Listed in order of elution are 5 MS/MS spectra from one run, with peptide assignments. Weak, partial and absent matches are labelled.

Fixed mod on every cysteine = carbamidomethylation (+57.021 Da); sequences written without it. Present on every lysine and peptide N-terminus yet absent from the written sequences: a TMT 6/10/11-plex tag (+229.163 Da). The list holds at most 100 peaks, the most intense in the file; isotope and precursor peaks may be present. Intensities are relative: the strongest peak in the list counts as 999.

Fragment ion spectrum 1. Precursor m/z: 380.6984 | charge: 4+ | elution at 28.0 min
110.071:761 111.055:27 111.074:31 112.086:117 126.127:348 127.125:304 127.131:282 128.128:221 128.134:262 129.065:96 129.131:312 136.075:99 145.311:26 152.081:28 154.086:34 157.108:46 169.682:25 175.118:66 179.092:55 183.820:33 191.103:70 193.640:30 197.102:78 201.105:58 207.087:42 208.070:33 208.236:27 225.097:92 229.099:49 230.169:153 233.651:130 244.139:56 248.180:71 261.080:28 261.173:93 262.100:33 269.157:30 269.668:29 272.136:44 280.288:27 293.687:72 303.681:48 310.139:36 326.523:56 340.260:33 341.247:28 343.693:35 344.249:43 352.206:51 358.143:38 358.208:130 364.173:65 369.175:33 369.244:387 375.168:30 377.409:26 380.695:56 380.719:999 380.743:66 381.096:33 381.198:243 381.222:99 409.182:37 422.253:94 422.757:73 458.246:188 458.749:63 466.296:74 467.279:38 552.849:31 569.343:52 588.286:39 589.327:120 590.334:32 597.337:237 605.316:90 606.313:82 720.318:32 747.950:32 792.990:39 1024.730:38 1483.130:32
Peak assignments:
y1: 175.118
y2: 244.139
y3^2+: 191.103
y6: 720.318
b3^2+: 303.681
b4^2+: 352.206
b6^2+: 458.246
y1-H2O: 157.108
y3-NH3: 364.173
b3-NH3: 589.327
b4-NH3^2+: 343.693
p^4+: 380.695
internal-PPD: 310.139
H immonium: 110.071
R-NH3 immonium: 112.086
Y immonium: 136.075
whole tag: 230.169
tag reporter: 126.127
tag reporter: 127.125
tag reporter: 127.131
tag reporter: 128.128
tag reporter: 128.134
tag reporter: 129.131
H immonium iso1: 111.074
b6^2+ iso1: 458.749
b3-NH3 iso1: 590.334
Candidate: YGRPPDSHHS[Dehydrated]R (fairly high, 90%)
Mods: dehydration on S10 | Error: +0.1 ppm | From protein: Serine/arginine-rich splicing factor 2 (SRSF2, Q01130) | Protein's organism: Homo sapiens | Observed mass: 1518.764 Da | Order taken from the database: Y1-R3, S7-H8

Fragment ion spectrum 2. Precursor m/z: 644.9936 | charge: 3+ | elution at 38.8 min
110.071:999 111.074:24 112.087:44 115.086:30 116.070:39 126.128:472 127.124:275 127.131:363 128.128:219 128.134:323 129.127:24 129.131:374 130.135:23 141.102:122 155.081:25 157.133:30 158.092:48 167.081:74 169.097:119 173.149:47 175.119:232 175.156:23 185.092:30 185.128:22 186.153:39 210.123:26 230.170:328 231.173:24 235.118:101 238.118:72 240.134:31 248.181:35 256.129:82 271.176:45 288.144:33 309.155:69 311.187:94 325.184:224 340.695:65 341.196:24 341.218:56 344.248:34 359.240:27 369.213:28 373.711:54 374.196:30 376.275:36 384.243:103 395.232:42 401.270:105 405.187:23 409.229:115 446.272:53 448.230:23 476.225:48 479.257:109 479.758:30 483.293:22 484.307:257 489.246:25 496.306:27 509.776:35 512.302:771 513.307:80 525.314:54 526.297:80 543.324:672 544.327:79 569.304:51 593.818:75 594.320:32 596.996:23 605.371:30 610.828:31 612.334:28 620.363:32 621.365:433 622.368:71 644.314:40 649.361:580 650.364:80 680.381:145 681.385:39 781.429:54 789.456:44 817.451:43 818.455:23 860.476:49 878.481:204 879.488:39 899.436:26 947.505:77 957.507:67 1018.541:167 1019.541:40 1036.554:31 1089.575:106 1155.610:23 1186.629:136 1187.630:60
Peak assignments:
y1: 175.119
y3: 359.240
y4: 446.272
y5: 543.324
y6: 680.381
y6^2+: 340.695
y7: 781.429
y8: 878.481
b2: 384.243
b3: 512.302
b4: 649.361
b4^2+: 325.184
b5^2+: 373.711
b6: 817.451
b6^2+: 409.229
y1-NH3: 158.092
y2-NH3: 271.176
y5-H2O: 525.314
y5-NH3: 526.297
y8-H2O: 860.476
y9-H3PO4: 947.505
y10-H3PO4: 1018.541
y10-H3PO4^2+: 509.776
y11-H3PO4: 1089.575
y12-H3PO4: 1186.629
y12-H3PO4^2+: 593.818
b8-H3PO4: 957.507
b8-H3PO4^2+: 479.257
b10-H3PO4: 1155.610
a3: 484.307
a4: 621.365
a6: 789.456
p-H3PO4^3+: 612.334
internal-PA-CO: 141.102
internal-AI-CO: 157.133
internal-PS-H2O: 167.081
internal-PA: 169.097
internal-PS: 185.092
internal-AI: 185.128
internal-HP: 235.118
internal-PSA-H2O: 238.118
internal-PAA: 240.134
internal-PSA: 256.129
internal-PSAI: 369.213
H immonium: 110.071
R-NH3 immonium: 112.087
whole tag: 230.170
tag reporter: 126.128
tag reporter: 127.124
tag reporter: 127.131
tag reporter: 128.128
tag reporter: 128.134
tag reporter: 129.127
tag reporter: 129.131
tag reporter: 130.135
H immonium iso1: 111.074
whole tag iso1: 231.173
y6^2+ iso1: 341.196
b8-H3PO4^2+ iso1: 479.758
b3 iso1: 513.307
y5 iso1: 544.327
y12-H3PO4^2+ iso1: 594.320
a4 iso1: 622.368
b4 iso1: 650.364
y6 iso1: 681.385
b6 iso1: 818.455
y8 iso1: 879.488
y10-H3PO4 iso1: 1019.541
y12-H3PO4 iso1: 1187.630
Candidate: PGQHPAAS[Phospho]PTHPSAIR (high, 99%)
Mods: phosphorylation on S8 | Error: +1.0 ppm | From protein: Kinesin-1 heavy chain (KIF5B, P33176) | Protein's organism: Homo sapiens | Observed mass: 1931.959 Da | Order taken from the database: P1-G2, A7-S8, A14-I15

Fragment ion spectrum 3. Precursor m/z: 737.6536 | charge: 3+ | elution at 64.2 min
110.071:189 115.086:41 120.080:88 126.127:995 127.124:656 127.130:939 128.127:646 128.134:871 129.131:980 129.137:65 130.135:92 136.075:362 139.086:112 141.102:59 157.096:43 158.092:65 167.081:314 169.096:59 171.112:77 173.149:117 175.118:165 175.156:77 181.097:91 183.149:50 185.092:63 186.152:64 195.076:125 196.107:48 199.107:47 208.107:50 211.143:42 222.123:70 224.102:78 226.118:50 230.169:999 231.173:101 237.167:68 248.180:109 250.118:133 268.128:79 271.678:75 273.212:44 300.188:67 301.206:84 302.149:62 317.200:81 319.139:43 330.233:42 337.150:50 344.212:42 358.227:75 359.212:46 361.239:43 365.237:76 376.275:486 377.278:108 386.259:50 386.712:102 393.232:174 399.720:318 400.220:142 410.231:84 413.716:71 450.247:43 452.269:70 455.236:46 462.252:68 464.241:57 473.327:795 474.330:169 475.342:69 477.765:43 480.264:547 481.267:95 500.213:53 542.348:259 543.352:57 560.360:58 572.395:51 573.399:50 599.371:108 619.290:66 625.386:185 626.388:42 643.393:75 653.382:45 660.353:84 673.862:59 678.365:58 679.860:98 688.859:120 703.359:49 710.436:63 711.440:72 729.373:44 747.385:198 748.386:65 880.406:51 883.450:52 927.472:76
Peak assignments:
y1: 376.275
y2: 473.327
y2^2+: 237.167
b1: 393.232
b2: 480.264
b4: 678.365
y3-H3PO4: 542.348
y3-H3PO4^2+: 271.678
y4-H3PO4: 643.393
b2-H2O: 462.252
b4-H2O: 660.353
b5-H3PO4: 747.385
a1: 365.237
a2: 452.269
Y immonium: 136.075
whole tag: 230.169
tag reporter: 126.127
tag reporter: 127.124
tag reporter: 127.130
tag reporter: 128.127
tag reporter: 128.134
tag reporter: 129.131
tag reporter: 129.137
tag reporter: 130.135
whole tag iso1: 231.173
y1 iso1: 377.278
y2 iso1: 474.330
b2 iso1: 481.267
y3-H3PO4 iso1: 543.352
b5-H3PO4 iso1: 748.386
Candidate: YSPTS[Phospho]PTYS[Phospho]PTS[Phospho]PK (low, 55%); alternatively YSPTS[Phospho]PT[Phospho]YSPTS[Phospho]PK (very low, 10%); alternatively YSPTS[Phospho]PTYS[Phospho]PT[Phospho]SPK (very low, 5%); alternatively YSPTS[Phospho]PTY[Phospho]SPTS[Phospho]PK (very low, 5%); alternatively something unlisted (very low, 25%)
Observed mass: 2209.939 Da

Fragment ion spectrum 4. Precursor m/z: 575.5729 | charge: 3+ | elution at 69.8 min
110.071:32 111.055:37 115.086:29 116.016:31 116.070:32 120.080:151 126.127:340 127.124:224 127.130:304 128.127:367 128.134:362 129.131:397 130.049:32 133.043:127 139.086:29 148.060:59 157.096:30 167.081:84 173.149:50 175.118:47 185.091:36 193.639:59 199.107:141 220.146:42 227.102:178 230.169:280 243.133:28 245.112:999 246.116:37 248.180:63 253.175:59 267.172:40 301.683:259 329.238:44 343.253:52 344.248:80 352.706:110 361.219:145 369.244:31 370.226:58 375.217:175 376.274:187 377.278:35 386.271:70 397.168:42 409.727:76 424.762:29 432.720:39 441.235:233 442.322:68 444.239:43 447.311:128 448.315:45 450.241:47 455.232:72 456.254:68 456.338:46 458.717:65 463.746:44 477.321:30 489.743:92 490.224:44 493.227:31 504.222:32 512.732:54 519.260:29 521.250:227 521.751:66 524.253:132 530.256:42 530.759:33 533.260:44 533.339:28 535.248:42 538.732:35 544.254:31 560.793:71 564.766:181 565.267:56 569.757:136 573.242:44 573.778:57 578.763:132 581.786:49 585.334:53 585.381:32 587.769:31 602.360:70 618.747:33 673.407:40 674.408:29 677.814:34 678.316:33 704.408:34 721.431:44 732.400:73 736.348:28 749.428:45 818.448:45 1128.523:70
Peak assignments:
y1: 148.060
y2: 245.112
b1: 386.271
b1^2+: 193.639
b2: 533.339
b2^2+: 267.172
b5^2+: 504.222
y1-H2O: 130.049
y2-H2O: 227.102
b3-H3PO4: 602.360
b3-H3PO4^2+: 301.683
b4-H3PO4: 749.428
b4-H3PO4^2+: 375.217
b5-H3PO4^2+: 455.232
b6-H3PO4^2+: 535.248
b7-H3PO4^2+: 578.763
b7-H2O^2+: 618.747
F immonium: 120.080
C(cam) immonium: 133.043
whole tag: 230.169
tag reporter: 126.127
tag reporter: 127.124
tag reporter: 127.130
tag reporter: 128.127
tag reporter: 128.134
tag reporter: 129.131
y2 iso1: 246.116
Candidate: RFS[Phospho]FCCSPEPE (high, 99%)
Mods: phosphorylation on S3 | Error: +1.8 ppm | From protein: Sequestosome-1 (SQSTM1, Q13501) | Protein's organism: Homo sapiens | Observed mass: 1723.697 Da | Order taken from the database: S3-C5, C6-E9

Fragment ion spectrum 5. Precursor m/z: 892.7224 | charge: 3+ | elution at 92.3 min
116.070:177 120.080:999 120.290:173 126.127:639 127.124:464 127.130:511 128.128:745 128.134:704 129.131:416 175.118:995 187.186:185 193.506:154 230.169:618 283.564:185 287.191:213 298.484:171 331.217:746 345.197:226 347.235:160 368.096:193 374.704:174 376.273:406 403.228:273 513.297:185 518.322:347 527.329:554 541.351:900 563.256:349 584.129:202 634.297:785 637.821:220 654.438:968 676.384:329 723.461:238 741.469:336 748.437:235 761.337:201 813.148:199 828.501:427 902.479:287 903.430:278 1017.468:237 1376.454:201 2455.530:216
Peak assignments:
y1: 175.118
y3: 403.228
y4: 563.256
y5: 634.297
b1: 331.217
b3: 541.351
b4: 654.438
b5: 741.469
b6: 828.501
y8-H3PO4: 903.430
y9-H3PO4: 1017.468
b5-H2O: 723.461
whole tag: 230.169
tag reporter: 126.127
tag reporter: 127.124
tag reporter: 127.130
tag reporter: 128.128
tag reporter: 128.134
tag reporter: 129.131
Candidate: TPLLSSLS[Phospho]ATS[Phospho]NNS[Phospho]TVACIDR (very low, 25%); alternatively TPLLSSLS[Phospho]ATS[Phospho]NNST[Phospho]VACIDR (very low, 20%); alternatively TPLLSSLS[Phospho]AT[Phospho]SNNS[Phospho]TVACIDR (very low, 20%); alternatively TPLLSSLS[Phospho]AT[Phospho]SNNST[Phospho]VACIDR (very low, 15%); alternatively something unlisted (very low, 20%)
From protein: Epidermal growth factor receptor (EGFR, P00533) | Protein's organism: Homo sapiens | Observed mass: 2675.145 Da

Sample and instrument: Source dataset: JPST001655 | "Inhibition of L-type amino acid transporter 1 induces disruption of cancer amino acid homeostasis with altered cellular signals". Sample organism: Homo sapiens. Conditions of this sample: material: biliary tract cancer cells; strain: KKU-100; time: 15 min; extract: Fe(III)-IMAC phosphopeptide enrichment. The sample was digested using trypsin. Instrument | Q Exactive.